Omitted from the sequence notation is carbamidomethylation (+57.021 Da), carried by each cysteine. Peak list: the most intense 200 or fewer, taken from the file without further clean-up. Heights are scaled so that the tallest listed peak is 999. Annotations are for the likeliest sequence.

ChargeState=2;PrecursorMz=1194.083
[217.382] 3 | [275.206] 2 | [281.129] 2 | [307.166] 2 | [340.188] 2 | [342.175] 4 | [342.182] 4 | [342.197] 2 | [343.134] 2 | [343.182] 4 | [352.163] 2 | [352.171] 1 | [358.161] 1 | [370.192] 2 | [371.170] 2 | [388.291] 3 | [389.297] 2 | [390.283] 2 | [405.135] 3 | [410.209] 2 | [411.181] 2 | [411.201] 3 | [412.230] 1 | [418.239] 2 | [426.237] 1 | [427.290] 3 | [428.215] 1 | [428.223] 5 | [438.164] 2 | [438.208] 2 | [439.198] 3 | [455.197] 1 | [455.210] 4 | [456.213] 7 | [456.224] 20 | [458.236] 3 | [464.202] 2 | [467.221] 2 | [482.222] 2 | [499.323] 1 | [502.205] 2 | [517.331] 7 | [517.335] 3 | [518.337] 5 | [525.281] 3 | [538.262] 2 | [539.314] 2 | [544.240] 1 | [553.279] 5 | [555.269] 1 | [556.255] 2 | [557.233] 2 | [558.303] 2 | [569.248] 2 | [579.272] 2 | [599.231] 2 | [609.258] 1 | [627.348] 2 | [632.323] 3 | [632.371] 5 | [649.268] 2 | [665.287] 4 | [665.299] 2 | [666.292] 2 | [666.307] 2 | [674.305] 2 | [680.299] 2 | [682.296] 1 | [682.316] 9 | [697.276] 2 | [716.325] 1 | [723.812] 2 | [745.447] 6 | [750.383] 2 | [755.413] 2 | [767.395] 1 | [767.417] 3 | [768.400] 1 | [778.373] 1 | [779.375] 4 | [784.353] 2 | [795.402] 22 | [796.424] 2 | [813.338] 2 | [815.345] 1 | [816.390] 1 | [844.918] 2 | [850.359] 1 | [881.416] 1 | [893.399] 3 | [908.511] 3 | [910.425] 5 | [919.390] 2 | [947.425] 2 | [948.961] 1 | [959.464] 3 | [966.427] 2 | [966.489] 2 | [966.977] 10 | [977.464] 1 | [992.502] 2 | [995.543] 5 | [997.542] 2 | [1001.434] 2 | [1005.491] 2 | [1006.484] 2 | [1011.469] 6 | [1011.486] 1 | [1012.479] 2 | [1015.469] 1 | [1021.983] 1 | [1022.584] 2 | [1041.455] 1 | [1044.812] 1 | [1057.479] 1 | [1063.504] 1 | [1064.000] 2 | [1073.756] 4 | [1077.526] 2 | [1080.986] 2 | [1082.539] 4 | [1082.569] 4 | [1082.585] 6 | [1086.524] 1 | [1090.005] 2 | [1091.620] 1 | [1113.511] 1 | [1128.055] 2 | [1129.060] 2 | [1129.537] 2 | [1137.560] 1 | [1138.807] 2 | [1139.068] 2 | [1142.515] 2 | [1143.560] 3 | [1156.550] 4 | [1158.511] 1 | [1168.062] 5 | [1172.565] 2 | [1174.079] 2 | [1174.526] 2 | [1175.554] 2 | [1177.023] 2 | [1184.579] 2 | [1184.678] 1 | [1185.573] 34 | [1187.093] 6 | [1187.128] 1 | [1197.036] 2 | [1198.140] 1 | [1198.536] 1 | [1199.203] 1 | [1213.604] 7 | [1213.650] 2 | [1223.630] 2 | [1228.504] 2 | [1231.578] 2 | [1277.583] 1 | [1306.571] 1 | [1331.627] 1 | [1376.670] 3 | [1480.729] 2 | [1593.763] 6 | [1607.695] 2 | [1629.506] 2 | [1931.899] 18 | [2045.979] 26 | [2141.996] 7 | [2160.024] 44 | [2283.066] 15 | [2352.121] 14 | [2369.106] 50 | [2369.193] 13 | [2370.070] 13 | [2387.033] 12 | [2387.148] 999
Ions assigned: y2 +KK = 275.206, y3 +L = 388.291, y4 +E = 517.335, y6 +ID = 745.447, y7 +Y = 908.511, y8 +S = 995.543, y9 +S = 1082.569, y11 +YM = 1376.670, y17 = 2045.979, y18 +N = 2160.024, b3 +NIN = 342.175, b4 +N = 456.224, b5 +P = 553.279, b6 +E = 682.316, b7 +I = 795.402, b8 +D = 910.425, b9 +T = 1011.469, y4-H2O = 499.323, y14-NH3(2+) = 844.918, y18-H2O = 2141.996, y19-H2O(2+) = 1128.055, b4-H2O = 438.208, b4-NH3 = 439.198, b6-NH3 = 665.287, b7-NH3 = 778.373, b8-NH3 = 893.399, a4 = 428.223, a5 = 525.281, precursor-NH3(2+) = 1185.573, precursor = 2387.148, b6-NH3+i = 666.292, b9+i = 1012.479
Peptide: NINNPEIDTYMSSYIDELKK 60%

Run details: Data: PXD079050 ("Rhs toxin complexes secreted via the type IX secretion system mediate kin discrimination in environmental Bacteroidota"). In terms of species, the sample is from Chryseobacterium nematophagum. Conditions of this sample: material: culture supernatant (secreted proteins); genotype: wild type; time: overnight culture; extract: TCA precipitation. The proteins underwent trypsin digestion. The peptides were measured on timsTOF HT.